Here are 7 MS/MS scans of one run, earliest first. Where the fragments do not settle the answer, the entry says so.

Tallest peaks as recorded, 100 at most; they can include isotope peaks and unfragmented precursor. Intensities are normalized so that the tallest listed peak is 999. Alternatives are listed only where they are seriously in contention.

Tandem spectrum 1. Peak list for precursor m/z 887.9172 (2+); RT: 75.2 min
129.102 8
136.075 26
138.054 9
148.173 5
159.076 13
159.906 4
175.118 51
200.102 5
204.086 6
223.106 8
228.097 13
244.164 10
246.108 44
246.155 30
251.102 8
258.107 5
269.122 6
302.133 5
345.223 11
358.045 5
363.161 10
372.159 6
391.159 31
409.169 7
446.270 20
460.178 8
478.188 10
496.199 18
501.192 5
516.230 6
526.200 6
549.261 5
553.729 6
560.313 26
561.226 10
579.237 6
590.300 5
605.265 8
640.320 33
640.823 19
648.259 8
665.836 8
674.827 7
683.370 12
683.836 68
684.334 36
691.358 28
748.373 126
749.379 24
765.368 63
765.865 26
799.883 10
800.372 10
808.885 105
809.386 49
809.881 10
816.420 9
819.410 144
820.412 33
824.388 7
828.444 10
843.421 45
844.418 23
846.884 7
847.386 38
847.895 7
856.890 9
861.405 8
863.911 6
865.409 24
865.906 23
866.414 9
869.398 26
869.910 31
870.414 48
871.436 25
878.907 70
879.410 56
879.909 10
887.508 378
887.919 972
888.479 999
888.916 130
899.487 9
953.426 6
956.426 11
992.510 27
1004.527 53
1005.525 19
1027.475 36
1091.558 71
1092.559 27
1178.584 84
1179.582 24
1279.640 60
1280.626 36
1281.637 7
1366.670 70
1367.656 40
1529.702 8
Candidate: SASYSTSSK(cam)AGMNTVAR
Assignment confidence: strong, 90%
Mass error: -6.6 ppm | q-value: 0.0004
Marked peaks:
136.075: imm(Y)
159.076: b2
175.118: y1
223.106: internal SY-CO
228.097: b3-H2O
246.108: b3
246.155: y2
251.102: internal SY
345.223: y3
391.159: b4-H2O
409.169: b4
446.270: y4
478.188: b5-H2O
496.199: b5
560.313: y5
579.237: b6-H2O
640.320: y12²⁺
640.823: y12²⁺ M+1
674.827: y13-H2O²⁺
683.836: y13²⁺
684.334: y13²⁺ M+1
691.358: y6
748.373: y7
749.379: y7 M+1
765.368: y14²⁺
765.865: y14²⁺ M+1
799.883: y15-H2O²⁺
800.372: y15-NH3²⁺
808.885: y15²⁺
809.386: y15²⁺ M+1
809.881: y15²⁺ M+2
819.410: y8
820.412: y8 M+1
878.907: parent-H2O²⁺
879.410: parent-H2O²⁺ M+1
879.909: parent-H2O²⁺ M+2
887.919: parent²⁺
956.426: b9
1004.527: y9
1005.525: y9 M+1
1091.558: y10
1092.559: y10 M+1
1178.584: y11
1179.582: y11 M+1
1279.640: y12
1366.670: y13

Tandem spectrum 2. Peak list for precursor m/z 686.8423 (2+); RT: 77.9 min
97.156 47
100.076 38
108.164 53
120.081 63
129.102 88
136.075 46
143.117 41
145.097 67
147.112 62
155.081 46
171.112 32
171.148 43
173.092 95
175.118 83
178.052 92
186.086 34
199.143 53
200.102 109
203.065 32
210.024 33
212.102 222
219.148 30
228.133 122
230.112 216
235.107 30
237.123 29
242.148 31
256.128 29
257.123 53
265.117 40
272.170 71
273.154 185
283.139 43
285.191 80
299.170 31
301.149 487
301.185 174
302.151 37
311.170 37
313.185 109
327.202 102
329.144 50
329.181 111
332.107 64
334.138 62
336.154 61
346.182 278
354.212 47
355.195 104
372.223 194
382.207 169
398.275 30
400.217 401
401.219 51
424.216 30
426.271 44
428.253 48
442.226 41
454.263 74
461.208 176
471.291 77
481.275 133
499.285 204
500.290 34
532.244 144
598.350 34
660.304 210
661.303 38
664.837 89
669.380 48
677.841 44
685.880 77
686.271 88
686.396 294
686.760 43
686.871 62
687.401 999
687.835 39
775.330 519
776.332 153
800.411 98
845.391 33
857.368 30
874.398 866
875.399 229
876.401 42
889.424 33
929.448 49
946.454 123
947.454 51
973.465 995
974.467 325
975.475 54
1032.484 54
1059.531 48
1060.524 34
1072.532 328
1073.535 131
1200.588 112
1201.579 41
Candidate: ATGAVVVDQAN(deam)GNR
Assignment confidence: very strong, 99%
Mass error: -3.1 ppm | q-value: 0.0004
Marked peaks:
143.117: internal AV-CO
145.097: a2
155.081: b2-H2O
171.112: internal AV
171.148: internal VV-CO
173.092: b2
175.118: y1
199.143: internal VV
200.102: internal QA
212.102: b3-H2O
228.133: internal GAV
230.112: b3
273.154: a4
283.139: b4-H2O
301.149: b4
302.151: b4 M+1
327.202: internal GAVV
329.181: internal TGAV
346.182: y3
372.223: a5
382.207: b5-H2O
400.217: b5
401.219: b5 M+1
442.226: internal VVDQ
461.208: y4
471.291: a6
481.275: b6-H2O
499.285: b6
500.290: b6 M+1
532.244: y5
598.350: b7
660.304: y6
661.303: y6 M+1
677.841: parent-H2O²⁺
775.330: y7
776.332: y7 M+1
857.368: y8-NH3
874.398: y8
875.399: y8 M+1
876.401: y8 M+2
973.465: y9
974.467: y9 M+1
975.475: y9 M+2
1072.532: y10
1073.535: y10 M+1
1200.588: y12

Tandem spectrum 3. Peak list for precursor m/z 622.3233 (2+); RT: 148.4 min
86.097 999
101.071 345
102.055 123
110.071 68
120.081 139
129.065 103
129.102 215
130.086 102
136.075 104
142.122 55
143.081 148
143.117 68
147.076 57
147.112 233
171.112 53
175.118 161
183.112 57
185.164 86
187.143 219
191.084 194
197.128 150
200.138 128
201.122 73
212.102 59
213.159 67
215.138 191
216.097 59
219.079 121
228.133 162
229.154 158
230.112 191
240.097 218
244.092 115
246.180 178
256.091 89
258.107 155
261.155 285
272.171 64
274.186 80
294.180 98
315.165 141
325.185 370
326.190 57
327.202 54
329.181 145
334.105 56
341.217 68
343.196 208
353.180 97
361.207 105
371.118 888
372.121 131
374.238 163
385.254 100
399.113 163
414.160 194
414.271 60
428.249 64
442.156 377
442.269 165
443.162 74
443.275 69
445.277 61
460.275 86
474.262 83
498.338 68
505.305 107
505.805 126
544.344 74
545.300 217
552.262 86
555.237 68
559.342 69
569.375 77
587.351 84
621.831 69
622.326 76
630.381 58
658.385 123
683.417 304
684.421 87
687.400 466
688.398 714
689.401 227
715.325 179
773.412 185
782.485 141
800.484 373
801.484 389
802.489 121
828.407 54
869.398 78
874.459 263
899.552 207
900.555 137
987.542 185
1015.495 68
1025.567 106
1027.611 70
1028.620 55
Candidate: SMDQVNALRPL
Assignment confidence: strong, 95%
Mass error: -5.6 ppm | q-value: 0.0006
Marked peaks:
86.097: imm(L/I)
101.071: imm(Q)
191.084: a2
219.079: b2
229.154: y2
334.105: b3
385.254: y3
498.338: y4
569.375: y5
622.326: parent²⁺
683.417: y6
684.421: y6 M+1
782.485: y7
1015.495: b9
1025.567: y9

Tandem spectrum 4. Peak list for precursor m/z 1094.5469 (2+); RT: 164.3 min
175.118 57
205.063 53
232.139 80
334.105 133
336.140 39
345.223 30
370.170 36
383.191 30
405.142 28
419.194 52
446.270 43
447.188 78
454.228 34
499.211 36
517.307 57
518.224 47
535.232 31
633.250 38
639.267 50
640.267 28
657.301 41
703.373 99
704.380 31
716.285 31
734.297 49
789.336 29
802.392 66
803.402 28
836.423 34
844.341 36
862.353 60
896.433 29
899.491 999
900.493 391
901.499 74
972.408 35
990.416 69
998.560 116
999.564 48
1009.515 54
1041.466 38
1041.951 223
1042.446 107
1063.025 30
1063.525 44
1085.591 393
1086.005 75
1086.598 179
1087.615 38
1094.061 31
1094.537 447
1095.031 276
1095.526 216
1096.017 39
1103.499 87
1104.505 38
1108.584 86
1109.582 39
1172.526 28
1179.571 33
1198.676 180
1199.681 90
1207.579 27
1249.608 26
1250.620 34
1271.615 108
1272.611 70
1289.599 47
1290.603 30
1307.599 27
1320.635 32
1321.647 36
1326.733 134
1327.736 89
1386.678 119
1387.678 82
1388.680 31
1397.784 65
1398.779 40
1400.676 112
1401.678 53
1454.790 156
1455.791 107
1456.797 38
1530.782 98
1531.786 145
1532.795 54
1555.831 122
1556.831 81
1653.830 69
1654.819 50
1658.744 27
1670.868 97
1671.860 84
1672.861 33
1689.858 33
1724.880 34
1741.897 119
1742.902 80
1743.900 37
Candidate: ALGGHFQGQLVYDPAVAQTSE
Assignment confidence: strong, 90%
Mass error: +9.0 ppm | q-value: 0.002
Marked peaks:
336.140: y3
535.232: y5
802.392: y8
803.402: y8 M+1
896.433: b9
1009.515: b10
1086.005: parent-NH3²⁺
1094.537: parent²⁺
1095.031: parent²⁺ M+1
1095.526: parent²⁺ M+2
1108.584: b11
1109.582: b11 M+1
1386.678: b13
1387.678: b13 M+1
1388.680: b13 M+2
1653.830: b16
1654.819: b16 M+1
1724.880: b17

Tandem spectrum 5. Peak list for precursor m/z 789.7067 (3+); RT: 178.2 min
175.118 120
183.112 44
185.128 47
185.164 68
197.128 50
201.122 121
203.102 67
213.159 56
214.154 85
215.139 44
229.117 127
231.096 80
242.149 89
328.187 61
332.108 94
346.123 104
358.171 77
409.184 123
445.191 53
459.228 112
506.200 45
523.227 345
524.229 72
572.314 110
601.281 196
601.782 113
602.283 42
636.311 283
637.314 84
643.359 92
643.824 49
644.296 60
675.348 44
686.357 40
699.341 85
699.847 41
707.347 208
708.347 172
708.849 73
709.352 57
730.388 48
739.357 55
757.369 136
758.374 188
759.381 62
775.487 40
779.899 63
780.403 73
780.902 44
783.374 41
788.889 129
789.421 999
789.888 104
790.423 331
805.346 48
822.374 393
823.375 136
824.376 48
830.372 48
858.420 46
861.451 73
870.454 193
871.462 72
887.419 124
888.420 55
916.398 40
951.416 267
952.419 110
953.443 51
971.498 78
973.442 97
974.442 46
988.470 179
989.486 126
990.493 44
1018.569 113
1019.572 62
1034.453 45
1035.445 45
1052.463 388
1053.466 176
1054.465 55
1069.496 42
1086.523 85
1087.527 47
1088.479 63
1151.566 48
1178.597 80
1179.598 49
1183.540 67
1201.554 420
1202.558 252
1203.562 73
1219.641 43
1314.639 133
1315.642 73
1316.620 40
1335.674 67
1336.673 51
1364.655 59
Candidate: LDGDDKLLTDDITEDALNSM(ox)R picked at isotope +1
Assignment confidence: very strong, 99%
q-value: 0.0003
Marked peaks:
175.118: y1
185.128: internal AL
197.128: internal LT-H2O
201.122: a2
203.102: internal TE-CO
215.139: internal LT
229.117: b2
231.096: internal TE
332.108: internal TDD
346.123: internal TED
409.184: y3
445.191: internal LTDD
459.228: y4-CH4SO
506.200: y4-NH3
523.227: y4
524.229: y4 M+1
572.314: y5-CH4SO
601.281: b11²⁺
601.782: b11²⁺ M+1
602.283: b11²⁺ M+2
636.311: y5
637.314: y5 M+1
699.341: b13-H2O²⁺
699.847: b13-H2O²⁺ M+1
707.347: y6
708.347: y6 M+1
709.352: y6 M+2
739.357: b7-H2O
757.369: b7
758.374: y7-CH4SO
759.381: y7-CH4SO M+1
805.346: y7-NH3
822.374: y7
823.375: y7 M+1
824.376: y7 M+2
830.372: b15²⁺
870.454: b8
871.462: b8 M+1
887.419: y8-CH4SO
888.420: y8-CH4SO M+1
951.416: y8
952.419: y8 M+1
971.498: b9
988.470: y9-CH4SO
1034.453: y9-H2O
1035.445: y9-NH3
1052.463: y9
1053.466: y9 M+1
1054.465: y9 M+2
1069.496: y19²⁺
1086.523: b10
1087.527: b10 M+1
1183.540: b11-H2O
1201.554: b11
1202.558: b11 M+1
1203.562: b11 M+2
1314.639: b12
1315.642: b12 M+1

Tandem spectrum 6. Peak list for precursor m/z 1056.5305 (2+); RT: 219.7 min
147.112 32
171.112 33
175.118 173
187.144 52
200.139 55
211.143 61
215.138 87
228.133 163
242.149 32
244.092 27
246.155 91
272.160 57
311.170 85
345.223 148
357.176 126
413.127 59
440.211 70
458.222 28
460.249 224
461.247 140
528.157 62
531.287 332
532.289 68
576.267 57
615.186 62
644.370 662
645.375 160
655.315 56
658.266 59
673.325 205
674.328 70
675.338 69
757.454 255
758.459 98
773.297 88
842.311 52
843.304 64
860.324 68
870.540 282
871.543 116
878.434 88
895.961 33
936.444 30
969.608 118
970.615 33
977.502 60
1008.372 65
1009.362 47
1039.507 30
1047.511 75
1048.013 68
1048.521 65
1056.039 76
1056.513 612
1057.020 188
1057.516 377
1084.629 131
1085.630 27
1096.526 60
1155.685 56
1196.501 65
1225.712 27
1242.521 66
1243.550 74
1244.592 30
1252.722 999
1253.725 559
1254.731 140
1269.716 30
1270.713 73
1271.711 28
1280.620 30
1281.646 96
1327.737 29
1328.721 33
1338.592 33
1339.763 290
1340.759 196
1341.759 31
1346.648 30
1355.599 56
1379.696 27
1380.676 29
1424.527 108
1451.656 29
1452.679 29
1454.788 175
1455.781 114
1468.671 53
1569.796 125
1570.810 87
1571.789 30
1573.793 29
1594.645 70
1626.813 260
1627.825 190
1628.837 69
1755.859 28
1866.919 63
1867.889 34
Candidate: LNT(fo)EGDDSPADVLILADVAR
Assignment confidence: strong, 85%
Mass error: +3.9 ppm | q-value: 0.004
Marked peaks:
171.112: internal VA
175.118: y1
200.139: a2
228.133: b2
244.092: internal NT(fo)
246.155: y2
345.223: y3
357.176: b3
460.249: y4
531.287: y5
532.289: y5 M+1
644.370: y6
645.375: y6 M+1
658.266: b6
757.454: y7
758.459: y7 M+1
773.297: b7
842.311: b8-H2O
843.304: b8-NH3
860.324: b8
870.540: y8
871.543: y8 M+1
878.434: y17²⁺
969.608: y9
970.615: y9 M+1
1047.511: parent-H2O²⁺
1048.013: parent-H2O²⁺ M+1
1048.521: parent-H2O²⁺ M+2
1084.629: y10
1085.630: y10 M+1
1155.685: y11
1242.521: b12
1252.722: y12
1253.725: y12 M+1
1254.731: y12 M+2
1339.763: y13
1340.759: y13 M+1
1341.759: y13 M+2
1355.599: b13
1451.656: b14-NH3
1454.788: y14
1455.781: y14 M+1
1468.671: b14
1569.796: y15
1570.810: y15 M+1
1626.813: y16
1627.825: y16 M+1
1628.837: y16 M+2
1755.859: y17
1866.919: b18
1867.889: y18-NH3

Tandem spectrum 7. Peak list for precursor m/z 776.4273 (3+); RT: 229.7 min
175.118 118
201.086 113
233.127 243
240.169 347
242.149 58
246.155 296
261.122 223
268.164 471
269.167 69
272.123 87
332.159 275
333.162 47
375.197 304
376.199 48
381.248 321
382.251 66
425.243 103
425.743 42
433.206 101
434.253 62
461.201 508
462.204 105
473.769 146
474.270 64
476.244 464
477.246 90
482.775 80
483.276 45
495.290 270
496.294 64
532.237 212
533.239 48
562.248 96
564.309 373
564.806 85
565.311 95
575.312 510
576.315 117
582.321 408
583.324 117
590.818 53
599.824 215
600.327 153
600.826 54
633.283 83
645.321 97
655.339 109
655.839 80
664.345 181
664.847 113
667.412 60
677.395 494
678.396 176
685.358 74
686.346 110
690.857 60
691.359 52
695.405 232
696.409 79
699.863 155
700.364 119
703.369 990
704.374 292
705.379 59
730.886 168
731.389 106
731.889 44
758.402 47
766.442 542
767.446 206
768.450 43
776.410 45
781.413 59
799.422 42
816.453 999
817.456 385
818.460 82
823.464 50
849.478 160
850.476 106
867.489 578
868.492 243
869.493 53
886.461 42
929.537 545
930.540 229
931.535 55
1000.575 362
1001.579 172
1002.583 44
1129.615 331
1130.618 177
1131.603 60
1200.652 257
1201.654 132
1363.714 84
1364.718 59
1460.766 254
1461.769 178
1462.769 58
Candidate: (cam)-PLLNSLATPYAEALLQVTEAR
Assignment confidence: very weak, 30%
Marked peaks:
175.118: y1
201.086: internal AE
233.127: internal PY-CO
240.169: a2
242.149: internal LQ
246.155: y2
261.122: internal PY
268.164: b2
269.167: b2 M+1
272.123: internal AEA
332.159: internal PYA
333.162: internal PYA M+1
375.197: y3
376.199: y3 M+1
381.248: b3
382.251: b3 M+1
433.206: internal ATPY
461.201: internal PYAE
462.204: internal PYAE M+1
476.244: y4
477.246: y4 M+1
495.290: b4
496.294: b4 M+1
532.237: internal PYAEA
533.239: internal PYAEA M+1
564.309: b5-H2O
565.311: b5-H2O M+1
575.312: y5
576.315: y5 M+1
582.321: b5
583.324: b5 M+1
645.321: internal PYAEAL
667.412: a6
677.395: b6-H2O
678.396: b6-H2O M+1
685.358: y6-H2O
686.346: y6-NH3
695.405: b6
696.409: b6 M+1
703.369: y6
704.374: y6 M+1
705.379: y6 M+2
730.886: y13²⁺
731.389: y13²⁺ M+1
731.889: y13²⁺ M+2
766.442: b7
767.446: b7 M+1
768.450: b7 M+2
781.413: y14²⁺
799.422: y7-NH3
816.453: y7
817.456: y7 M+1
818.460: y7 M+2
849.478: b8-H2O
850.476: b8-H2O M+1
867.489: b8
868.492: b8 M+1
869.493: b8 M+2
929.537: y8
930.540: y8 M+1
931.535: y8 M+2
1000.575: y9
1001.579: y9 M+1
1002.583: y9 M+2
1129.615: y10
1130.618: y10 M+1
1200.652: y11
1201.654: y11 M+1
1363.714: y12
1364.718: y12 M+1
1460.766: y13
1461.769: y13 M+1
1462.769: y13 M+2

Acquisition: The study examines how naturally resistant marine Synechococcus cyanobacteria resist infection by specialist and generalist cyanophages, and whether resistance acts outside the cell (blocking entry) or inside it (arrest during infection). Proteomics was run on cyanobacterial cultures infected with cyanophages, plus an uninfected culture. The sample: organism: Synechococcus; treatment: cyanophage infection. The protease here was trypsin. Spectra were acquired by HCD fragmentation; the instrument was Q Exactive.